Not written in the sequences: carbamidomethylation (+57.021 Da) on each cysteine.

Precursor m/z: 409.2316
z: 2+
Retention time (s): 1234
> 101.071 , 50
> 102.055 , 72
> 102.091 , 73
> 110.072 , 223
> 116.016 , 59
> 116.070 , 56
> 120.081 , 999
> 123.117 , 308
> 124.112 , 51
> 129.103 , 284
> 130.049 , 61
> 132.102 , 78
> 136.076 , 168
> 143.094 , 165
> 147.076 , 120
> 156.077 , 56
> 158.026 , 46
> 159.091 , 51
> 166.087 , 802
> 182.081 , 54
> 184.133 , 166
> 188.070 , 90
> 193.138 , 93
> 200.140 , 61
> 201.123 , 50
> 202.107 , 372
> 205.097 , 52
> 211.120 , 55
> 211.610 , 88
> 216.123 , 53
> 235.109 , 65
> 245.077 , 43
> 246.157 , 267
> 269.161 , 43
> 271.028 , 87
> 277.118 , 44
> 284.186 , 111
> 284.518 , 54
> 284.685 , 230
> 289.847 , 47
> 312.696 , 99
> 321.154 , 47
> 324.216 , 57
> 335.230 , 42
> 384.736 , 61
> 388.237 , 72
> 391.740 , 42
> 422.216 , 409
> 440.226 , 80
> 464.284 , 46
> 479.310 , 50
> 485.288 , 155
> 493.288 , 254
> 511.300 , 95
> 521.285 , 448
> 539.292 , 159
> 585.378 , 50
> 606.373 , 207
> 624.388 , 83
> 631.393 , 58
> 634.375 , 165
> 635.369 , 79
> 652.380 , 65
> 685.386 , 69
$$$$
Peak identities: a1 at 102.06, F immonium at 120.08, y1 at 166.09, b4-H2O++ at 211.61, b4-H2O at 422.22, b4 at 440.23, a5 at 511.30, b5-H2O at 521.29, b5 at 539.29, a6 at 624.39, y5 at 631.39, b6 at 652.38
Likeliest peptide: EGPRVIF, 35% / EGPRVLF, 35% / KHSSVLF, 20%
Neutral mass: 816.449 Da

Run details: Species of origin: Homo sapiens. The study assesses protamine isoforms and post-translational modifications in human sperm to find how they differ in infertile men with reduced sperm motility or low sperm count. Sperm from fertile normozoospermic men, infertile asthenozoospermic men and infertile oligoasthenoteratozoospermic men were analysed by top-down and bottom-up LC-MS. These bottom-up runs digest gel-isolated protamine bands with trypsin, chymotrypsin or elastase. Conditions of this sample: material: sperm; extract: acid-extracted protamines, gel bands of protamine 1 and 2. Peptides were produced with chymotrypsin as the protease. MS instrument: Orbitrap Fusion Lumos.